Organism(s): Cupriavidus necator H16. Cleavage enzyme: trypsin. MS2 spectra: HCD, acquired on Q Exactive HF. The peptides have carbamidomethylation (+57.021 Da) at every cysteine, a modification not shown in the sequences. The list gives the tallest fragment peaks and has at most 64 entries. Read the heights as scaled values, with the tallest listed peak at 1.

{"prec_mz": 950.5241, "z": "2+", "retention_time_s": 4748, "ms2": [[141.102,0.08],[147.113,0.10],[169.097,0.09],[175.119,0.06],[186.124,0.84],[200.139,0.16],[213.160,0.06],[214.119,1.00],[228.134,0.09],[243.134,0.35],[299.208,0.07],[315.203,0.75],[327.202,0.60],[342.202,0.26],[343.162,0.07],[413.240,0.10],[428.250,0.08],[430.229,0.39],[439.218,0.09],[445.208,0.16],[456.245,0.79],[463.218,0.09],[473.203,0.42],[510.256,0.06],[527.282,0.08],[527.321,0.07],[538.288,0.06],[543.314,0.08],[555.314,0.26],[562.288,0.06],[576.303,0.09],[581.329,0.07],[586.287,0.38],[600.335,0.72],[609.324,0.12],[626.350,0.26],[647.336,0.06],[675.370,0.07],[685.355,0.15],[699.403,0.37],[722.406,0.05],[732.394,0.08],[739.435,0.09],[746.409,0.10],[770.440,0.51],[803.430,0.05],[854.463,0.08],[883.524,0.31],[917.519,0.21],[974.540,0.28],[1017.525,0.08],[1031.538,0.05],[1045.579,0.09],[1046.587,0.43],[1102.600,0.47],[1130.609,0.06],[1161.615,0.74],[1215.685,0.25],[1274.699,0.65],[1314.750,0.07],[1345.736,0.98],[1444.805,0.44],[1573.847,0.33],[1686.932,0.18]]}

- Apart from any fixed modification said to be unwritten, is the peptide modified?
  None to report.

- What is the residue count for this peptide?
  Residues: 18.

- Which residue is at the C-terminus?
  K = lysine.

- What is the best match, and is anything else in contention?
  NVLEVALDYLAVGIDPAK
Match probability: 99%
Competing matches: none close

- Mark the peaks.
  int(PA-CO) (141.102), y1 (147.113), int(PA) (169.097), a2 (186.124), y2-H2O (200.139), int(VL) (213.160), b2 (214.119), int(AVG) (228.134), int(LE) (243.134), a3 (299.208), y3 (315.203), b3 (327.202), int(VLE) (342.202), int(LEVA) (413.240), a4 (428.250), y4 (430.229), b4-NH3 (439.218), b4 (456.245), int(ALDY) (463.218), a5 (527.321), b5-NH3 (538.288), y5 (543.314), b5 (555.314), y6 (600.335), b6-NH3 (609.324), b6 (626.350), y7 (699.403), b7-NH3 (722.406), b7 (739.435), y8 (770.440), b8 (854.463), y9 (883.524), b9 (1017.525), y10 (1046.587), b10 (1130.609), y11 (1161.615), y12 (1274.699), y13 (1345.736), y14 (1444.805), y15 (1573.847), y16 (1686.932)

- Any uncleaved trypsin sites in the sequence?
  Missed sites: 0.

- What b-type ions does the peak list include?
  b2, b3, b4, b5, b6, b7, b8, b9 and b10.

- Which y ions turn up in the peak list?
  y1, y3, y4, y5, y6, y7, y8, y9, y10, y11, y12, y13, y14, y15 and y16.

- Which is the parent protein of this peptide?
  Tryptophan--tRNA ligase (trpS, Q0KEA6), residues 67 to 84.